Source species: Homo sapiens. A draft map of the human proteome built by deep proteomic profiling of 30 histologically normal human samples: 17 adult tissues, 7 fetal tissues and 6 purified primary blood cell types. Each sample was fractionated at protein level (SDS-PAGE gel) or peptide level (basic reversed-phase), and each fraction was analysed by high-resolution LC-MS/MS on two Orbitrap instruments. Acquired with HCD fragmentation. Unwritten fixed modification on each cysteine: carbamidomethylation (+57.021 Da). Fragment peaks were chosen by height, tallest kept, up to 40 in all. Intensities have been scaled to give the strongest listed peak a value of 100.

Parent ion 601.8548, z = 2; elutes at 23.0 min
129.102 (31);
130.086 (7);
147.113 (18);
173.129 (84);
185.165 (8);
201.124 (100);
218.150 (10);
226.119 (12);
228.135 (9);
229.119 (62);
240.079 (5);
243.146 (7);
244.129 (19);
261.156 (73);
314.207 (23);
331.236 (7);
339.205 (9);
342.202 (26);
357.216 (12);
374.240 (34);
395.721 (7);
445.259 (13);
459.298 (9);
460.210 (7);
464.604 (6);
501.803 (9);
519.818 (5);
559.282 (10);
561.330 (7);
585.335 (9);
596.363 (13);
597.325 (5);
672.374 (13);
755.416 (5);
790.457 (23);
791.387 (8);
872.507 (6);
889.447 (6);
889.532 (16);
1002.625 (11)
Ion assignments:
y1	147.113
y2	218.150
y3	331.236
y4	459.298
y5	596.363
y7++	395.721
y8++	445.259
y9++	501.803
b2	201.124
b3	314.207
y1-H2O	129.102
y1-NH3	130.086
a2	173.129
internal-GHHQ	460.210
Proposed peptides:
1) TVIVGHHQLAK, probability 0.99
Chemical formula: C54H91N17O14; From protein: Steroid 17-alpha-hydroxylase/17,20 lyase (CYP17A1, P05093); Position in protein: 73-83; Organism: Homo sapiens